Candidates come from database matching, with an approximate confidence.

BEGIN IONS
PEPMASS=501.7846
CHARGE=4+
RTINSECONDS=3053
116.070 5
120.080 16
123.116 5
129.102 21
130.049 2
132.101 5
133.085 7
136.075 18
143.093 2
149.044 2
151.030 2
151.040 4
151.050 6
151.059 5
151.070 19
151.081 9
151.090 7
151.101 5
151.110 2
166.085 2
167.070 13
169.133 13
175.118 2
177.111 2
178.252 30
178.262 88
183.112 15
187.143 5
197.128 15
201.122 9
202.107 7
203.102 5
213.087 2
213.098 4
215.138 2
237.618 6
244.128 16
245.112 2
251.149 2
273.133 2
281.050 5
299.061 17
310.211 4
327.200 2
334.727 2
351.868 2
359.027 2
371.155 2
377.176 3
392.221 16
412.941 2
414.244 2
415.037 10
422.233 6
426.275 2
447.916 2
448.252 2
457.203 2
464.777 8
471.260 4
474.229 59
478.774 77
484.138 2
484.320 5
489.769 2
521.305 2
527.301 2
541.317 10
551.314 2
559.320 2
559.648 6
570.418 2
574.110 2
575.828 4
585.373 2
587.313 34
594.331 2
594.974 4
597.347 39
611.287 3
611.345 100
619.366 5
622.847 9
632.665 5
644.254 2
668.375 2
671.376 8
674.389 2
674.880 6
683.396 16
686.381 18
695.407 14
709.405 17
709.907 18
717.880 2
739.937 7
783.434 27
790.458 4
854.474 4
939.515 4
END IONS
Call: RQSPRAFIPPAPVLPSRD
Estimated confidence: 99%
Next best: nothing close
PTMs: none
Chemical formula: C90H146N28O24
Theoretical neutral mass: 2003.1065 Da
Share of listed intensity explained: 42%
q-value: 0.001
Neutral mass: 2003.109 Da
Residues whose order the peaks leave open: R1-F7, S16-D18
Ions assigned: b11++ 611.345, b8++ 478.774, y4 474.229, y5 587.313, y7 783.434, b13++ iso1 709.907, y6 686.381, b13++ 709.405, F immonium 120.080, y7++ 392.221, b7++ 422.233, y4++ 237.618, b10++ 575.828, b8-NH3 939.515, int(PVL) 310.211, y8 854.474, y3 377.176, b9++ 527.301, y6-H2O 668.375, b9+++ 351.868, y4-NH3 457.203

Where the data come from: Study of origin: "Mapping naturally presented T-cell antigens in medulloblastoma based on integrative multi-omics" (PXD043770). Sampled organism(s): Homo sapiens. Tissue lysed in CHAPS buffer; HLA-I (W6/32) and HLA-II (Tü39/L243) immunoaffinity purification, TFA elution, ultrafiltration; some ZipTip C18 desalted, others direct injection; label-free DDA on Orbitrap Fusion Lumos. The sample: material: brain tumor tissue; clinical group: medulloblastoma; extract: HLA class II immunoprecipitation (Tü39 and L243). Keep in mind that nobody digested this sample with a protease before measuring it. Setup: Orbitrap Fusion Lumos, HCD.